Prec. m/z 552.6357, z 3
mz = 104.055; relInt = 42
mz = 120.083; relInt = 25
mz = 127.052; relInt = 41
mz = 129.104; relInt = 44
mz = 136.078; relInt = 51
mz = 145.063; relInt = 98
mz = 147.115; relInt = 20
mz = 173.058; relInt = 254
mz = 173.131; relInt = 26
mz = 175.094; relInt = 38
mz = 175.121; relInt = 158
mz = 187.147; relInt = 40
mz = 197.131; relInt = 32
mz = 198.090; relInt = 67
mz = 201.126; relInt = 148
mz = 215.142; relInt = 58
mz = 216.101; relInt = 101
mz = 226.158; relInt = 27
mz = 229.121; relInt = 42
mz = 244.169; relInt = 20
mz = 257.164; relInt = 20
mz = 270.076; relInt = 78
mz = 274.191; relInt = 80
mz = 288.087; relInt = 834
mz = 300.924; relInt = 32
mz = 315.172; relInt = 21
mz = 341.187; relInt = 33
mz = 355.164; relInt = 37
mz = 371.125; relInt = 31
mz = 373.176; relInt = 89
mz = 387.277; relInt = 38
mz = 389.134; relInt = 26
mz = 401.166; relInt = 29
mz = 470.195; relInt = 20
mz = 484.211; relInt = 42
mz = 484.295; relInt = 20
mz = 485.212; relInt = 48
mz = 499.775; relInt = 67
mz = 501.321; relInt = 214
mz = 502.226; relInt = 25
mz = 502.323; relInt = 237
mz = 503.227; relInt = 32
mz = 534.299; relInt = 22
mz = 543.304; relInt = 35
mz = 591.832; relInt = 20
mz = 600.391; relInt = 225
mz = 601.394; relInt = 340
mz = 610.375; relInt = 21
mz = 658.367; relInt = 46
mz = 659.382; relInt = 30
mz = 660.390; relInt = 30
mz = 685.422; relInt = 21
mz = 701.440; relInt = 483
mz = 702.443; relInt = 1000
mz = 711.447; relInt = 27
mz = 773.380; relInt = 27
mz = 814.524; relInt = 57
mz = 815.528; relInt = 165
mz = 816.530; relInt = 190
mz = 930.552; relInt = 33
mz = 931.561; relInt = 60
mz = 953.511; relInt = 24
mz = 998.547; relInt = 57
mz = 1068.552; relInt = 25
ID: SGDTIALPKDPTDLGR - 85%; else anything else - 15%
Molecular formula: C70H118N20O26
Calculated mass: 1654.8526 Da
Error: +19.7 ppm
Share of listed intensity explained: 7%
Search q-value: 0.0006
Order taken from the database: S1-G2, D3-I5, A6-L7, P8-D10, P11-G15
What each peak is:
b2-H2O	127.052
b2	145.063
y1	175.121
y9++	499.775
y11++	591.832
y6	658.367
Probable second peptide in the scan: DGDITVNIVR/2 at m/z 551.31, with b2 173.058, y2 274.191, b3 288.087, y3 387.277, y4 501.321, y5 600.391, y6 701.440, y7 814.524

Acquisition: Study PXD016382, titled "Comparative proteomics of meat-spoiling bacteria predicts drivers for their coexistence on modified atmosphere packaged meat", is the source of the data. Sample details: material: bacterial cells; medium: meat simulation medium; time: exponential growth phase. Digested with trypsin. Measured on Q Exactive HF-X (HCD).